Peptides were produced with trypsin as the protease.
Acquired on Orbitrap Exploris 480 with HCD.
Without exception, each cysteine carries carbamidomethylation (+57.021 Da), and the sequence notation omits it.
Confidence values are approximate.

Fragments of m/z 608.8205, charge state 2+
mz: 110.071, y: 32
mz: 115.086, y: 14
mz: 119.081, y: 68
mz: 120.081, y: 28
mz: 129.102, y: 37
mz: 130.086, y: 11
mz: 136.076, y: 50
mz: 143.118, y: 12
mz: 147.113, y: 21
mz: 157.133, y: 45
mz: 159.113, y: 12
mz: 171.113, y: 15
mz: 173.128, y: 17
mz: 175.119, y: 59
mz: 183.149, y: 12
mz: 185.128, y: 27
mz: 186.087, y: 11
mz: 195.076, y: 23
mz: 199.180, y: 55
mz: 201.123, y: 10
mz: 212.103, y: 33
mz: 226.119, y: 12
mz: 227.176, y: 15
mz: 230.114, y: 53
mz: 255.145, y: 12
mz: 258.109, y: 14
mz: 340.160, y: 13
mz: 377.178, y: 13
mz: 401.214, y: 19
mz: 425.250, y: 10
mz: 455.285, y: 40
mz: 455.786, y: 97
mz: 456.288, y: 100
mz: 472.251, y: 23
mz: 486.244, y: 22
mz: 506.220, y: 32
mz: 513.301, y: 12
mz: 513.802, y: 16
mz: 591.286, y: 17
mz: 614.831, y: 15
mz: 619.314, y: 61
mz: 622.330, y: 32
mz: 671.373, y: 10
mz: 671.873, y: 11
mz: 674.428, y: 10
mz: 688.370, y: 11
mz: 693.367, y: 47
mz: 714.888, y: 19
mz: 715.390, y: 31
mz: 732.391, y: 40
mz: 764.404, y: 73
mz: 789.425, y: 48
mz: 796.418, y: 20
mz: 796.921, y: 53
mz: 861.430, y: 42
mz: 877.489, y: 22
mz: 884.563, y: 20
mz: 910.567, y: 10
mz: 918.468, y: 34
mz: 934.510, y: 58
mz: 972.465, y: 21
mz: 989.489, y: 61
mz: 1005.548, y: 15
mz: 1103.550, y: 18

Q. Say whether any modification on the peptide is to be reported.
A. None.

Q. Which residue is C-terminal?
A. R (arginine).

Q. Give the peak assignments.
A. 619.314 is y5 | 175.119 is y1 | 789.425 is y7 | 918.468 is y8 | 120.081 is immonium F | 472.251 is y4 | 401.214 is y3 | 1103.550 is y10 | 171.113 is b2 | 143.118 is a2

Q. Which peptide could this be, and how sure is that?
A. LGQEGLFAPER (0.99)

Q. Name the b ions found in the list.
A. b2.

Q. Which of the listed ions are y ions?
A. y1, y3, y4, y5, y7, y8 and y10.